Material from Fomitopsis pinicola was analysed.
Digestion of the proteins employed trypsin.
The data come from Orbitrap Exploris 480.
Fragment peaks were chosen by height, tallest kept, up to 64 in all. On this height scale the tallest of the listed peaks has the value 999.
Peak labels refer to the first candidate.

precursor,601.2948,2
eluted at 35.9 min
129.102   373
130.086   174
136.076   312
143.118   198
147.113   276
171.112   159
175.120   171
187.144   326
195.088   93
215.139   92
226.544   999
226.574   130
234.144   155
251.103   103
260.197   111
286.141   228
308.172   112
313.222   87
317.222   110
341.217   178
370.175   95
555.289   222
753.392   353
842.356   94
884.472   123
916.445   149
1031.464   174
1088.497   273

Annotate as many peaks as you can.
136.076 [Imm-Y]; 143.118 [a_2+]; 171.112 [b_2+]; 175.120 [y_1+]; 286.141 [b_3+]; 753.392 [y_7+]; 916.445 [y_8+]; 1031.464 [y_9+]; 1088.497 [y_10+]

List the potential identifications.
IGDYGASTVYR - very high, 99%

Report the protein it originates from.
non-specific serine/threonine protein kinase (DAEQUDRAFT_670712, A0A165PZ68, Daedalea quercina), residues 289 to 299; number of other genes with the same peptide: 1.